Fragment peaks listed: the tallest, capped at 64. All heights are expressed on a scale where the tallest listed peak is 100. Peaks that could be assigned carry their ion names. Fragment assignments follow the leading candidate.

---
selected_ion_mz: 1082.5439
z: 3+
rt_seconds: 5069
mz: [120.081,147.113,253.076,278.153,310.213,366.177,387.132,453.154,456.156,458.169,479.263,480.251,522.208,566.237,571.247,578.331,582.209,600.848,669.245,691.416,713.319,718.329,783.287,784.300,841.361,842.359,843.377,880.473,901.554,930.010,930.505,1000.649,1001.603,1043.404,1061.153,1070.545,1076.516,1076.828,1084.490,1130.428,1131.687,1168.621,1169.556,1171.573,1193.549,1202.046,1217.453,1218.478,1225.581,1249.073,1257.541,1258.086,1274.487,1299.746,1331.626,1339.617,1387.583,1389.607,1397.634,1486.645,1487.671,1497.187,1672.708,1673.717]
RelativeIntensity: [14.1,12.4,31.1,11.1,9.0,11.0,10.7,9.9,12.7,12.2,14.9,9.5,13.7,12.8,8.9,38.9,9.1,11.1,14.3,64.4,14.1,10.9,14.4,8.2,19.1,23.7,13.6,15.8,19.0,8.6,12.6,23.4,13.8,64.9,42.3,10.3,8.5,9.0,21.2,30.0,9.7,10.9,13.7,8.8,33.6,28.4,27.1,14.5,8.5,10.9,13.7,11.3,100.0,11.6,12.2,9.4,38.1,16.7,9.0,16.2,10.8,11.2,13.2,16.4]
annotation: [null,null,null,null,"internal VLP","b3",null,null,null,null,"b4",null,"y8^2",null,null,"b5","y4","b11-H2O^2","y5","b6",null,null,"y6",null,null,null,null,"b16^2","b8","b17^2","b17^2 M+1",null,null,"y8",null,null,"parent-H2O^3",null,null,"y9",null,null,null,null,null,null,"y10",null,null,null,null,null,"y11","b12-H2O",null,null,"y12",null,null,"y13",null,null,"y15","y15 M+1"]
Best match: LHDLVLPLVMSVQQGEVLGSSPYNSSC(+57.02)C(+57.02)R (0.90)
Mods: carbamidomethylation on C27 and carbamidomethylation on C28
Monoisotopic mass: 3244.5679 Da
Precursor error: +12.9 ppm
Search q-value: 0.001
Neutral mass: 3244.610 Da

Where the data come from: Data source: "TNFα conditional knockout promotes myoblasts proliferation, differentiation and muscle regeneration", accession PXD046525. Sample: Mus musculus. The sample: material: primary myoblasts; genotype: floxed control (Tnf flox); time: 2 days differentiation; extract: nuclear protein fraction. Digestion of the proteins employed trypsin. Acquisition: HCD on Orbitrap Exploris 480.